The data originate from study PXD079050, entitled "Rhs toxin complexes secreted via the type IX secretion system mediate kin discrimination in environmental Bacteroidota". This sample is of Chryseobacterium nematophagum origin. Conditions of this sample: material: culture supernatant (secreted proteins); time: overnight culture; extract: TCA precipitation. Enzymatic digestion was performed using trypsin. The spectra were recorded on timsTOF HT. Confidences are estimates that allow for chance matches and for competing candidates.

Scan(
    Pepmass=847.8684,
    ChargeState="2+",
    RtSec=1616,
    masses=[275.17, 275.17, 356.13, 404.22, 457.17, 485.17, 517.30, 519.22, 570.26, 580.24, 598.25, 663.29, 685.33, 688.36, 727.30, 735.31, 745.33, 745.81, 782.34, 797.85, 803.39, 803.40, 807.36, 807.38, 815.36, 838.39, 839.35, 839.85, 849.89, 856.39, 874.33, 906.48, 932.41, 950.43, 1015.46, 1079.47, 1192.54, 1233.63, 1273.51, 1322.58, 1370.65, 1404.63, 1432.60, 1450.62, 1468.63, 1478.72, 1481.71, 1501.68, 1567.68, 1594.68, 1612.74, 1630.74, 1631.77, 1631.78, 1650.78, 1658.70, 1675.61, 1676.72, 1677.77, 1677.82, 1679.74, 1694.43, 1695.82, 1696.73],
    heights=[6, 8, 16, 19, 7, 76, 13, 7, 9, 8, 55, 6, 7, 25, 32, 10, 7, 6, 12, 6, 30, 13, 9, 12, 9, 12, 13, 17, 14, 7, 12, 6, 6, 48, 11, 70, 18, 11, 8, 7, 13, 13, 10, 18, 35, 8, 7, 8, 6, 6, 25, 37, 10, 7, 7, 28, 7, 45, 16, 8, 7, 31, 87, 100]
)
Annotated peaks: 275.17 (y3), 404.22 (y4), 517.30 (y5), 688.36 (y7), 803.39 (y8), 950.43 (y9), 1079.47 (y10), 1192.54 (y11), 1468.63 (y13), 932.41 (y9-H2O), 1404.63 (y13-CH4SO), 1450.62 (y13-H2O), 1501.68 (y14-CH4SO), 356.13 (b3-H2O), 485.17 (b4-H2O), 598.25 (b5-H2O), 727.30 (b6-H2O), 874.33 (b7-H2O), 1273.51 (b11-H2O), 839.35 (precursor-NH3^2), 519.22 (M[Oxidation]ELE internal), 839.85 (precursor-NH3^2+i)
Likeliest peptide: EPM[Oxidation]ELEM[Oxidation]DGNIEGAK - 0.99
Modified residues: oxidation on M3 and oxidation on M7
Monoisotopic mass: 1693.7175 Da
Precursor mass error: +2.8 ppm
Explained intensity: 45%